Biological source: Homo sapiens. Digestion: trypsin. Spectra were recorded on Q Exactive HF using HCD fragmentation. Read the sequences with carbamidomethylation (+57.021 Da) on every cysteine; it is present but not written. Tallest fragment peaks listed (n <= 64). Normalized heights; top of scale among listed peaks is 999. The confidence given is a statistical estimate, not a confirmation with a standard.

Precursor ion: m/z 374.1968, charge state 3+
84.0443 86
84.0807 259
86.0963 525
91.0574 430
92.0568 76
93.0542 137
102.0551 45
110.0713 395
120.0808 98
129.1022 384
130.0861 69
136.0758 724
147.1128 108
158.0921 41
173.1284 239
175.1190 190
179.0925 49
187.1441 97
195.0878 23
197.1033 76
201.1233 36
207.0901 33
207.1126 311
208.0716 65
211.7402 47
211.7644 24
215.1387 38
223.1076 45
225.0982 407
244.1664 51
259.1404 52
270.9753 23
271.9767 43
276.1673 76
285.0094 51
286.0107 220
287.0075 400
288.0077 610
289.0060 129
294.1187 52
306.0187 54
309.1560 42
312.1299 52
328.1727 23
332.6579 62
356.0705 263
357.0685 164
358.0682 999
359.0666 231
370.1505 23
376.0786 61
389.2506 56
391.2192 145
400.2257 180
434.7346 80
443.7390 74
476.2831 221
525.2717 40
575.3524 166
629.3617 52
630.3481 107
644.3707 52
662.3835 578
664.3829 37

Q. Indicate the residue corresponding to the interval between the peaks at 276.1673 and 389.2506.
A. That is a gap of 113.0833, so it matches leucine or isoleucine (L/I) (residue mass 113.0841).

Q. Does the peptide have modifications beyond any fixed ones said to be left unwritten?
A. No modifications to list.

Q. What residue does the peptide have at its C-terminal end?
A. R, that is, arginine.

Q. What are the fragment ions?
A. 175.1190 [y1] | 276.1673 [y2] | 389.2506 [y3] | 476.2831 [y4] | 575.3524 [y5] | 662.3835 [y6] | 400.2257 [y7²⁺] | 443.7390 [y8²⁺] | 525.2717 [y9²⁺] | 158.0921 [y1-NH3] | 259.1404 [y2-NH3] | 644.3707 [y6-H2O] | 391.2192 [y7-H2O²⁺] | 434.7346 [y8-H2O²⁺] | 207.1126 [a2] | 294.1187 [int(SHS-H2O)] | 312.1299 [int(SHS)] | 86.0963 [imm. L/I] | 110.0713 [imm. H] | 136.0758 [imm. Y]

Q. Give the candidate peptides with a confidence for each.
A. AYSHSVSLTR (0.99)

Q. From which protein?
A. IgGFc-binding protein (FCGBP, Q9Y6R7), residues 535 to 544.

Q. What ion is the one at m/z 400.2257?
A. For m/z 400.2257, the assignment is y7²⁺: the last 7 residues (HSVSLTR), charge 2+.

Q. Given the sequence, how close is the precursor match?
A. theoretical_mz=374.1964; error=+1.2 ppm.